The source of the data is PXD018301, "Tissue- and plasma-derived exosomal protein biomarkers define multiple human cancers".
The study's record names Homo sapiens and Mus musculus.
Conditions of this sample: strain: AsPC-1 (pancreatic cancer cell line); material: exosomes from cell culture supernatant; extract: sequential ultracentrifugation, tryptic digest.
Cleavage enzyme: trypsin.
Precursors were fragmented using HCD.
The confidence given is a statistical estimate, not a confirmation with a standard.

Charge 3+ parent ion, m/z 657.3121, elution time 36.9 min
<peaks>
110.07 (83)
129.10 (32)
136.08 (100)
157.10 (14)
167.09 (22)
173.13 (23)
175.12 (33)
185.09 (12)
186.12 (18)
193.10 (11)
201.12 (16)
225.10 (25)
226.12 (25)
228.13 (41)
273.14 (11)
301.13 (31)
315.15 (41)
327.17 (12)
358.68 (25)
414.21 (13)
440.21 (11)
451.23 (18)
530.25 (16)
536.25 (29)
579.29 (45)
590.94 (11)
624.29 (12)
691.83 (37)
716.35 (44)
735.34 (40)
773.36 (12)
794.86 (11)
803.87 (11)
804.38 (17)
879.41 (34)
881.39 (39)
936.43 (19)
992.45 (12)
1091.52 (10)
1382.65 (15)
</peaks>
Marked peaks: nothing assigned
First choice: none found